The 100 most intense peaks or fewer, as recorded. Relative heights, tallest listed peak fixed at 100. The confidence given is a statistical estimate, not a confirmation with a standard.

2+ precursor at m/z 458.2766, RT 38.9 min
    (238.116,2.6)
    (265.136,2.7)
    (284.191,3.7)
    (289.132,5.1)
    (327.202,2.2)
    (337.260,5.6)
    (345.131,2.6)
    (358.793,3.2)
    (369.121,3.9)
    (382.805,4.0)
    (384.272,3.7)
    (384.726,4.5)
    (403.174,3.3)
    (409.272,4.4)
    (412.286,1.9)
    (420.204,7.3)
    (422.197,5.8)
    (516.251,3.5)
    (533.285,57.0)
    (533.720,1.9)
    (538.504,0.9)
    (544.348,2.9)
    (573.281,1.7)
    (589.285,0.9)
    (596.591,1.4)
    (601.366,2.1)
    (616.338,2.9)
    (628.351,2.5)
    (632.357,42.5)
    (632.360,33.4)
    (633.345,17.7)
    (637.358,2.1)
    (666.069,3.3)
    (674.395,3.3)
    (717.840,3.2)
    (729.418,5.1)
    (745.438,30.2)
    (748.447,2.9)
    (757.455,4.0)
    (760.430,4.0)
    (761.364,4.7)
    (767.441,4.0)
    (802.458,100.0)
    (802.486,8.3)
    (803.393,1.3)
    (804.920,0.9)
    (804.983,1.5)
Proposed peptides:
1) IGLVLNMR (99%)
Modified residues: none; Elemental formula: C40H74N12O10S; Calculated monoisotopic mass: 914.5372 Da; Error: +1.6 ppm; Cleavages seen: 5 of 7; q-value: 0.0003; Residues the ladder does not order: N6-R8
Peak assignments:
* 284.191 = b3
* 289.132 = y2-NH3
* 327.202 = internal VLN
* 403.174 = y3-NH3
* 420.204 = y3
* 516.251 = y4-NH3
* 533.285 = y4
* 632.357 = y5
* 745.438 = y6
* 802.458 = y7

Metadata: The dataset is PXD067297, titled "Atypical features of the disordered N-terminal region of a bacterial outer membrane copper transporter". The sample under study is from Caulobacter vibrioides NA1000. Sample conditions: strain: NA1000; medium: PYE. Protein cleavage by trypsin. Instrument of acquisition: timsTOF Pro.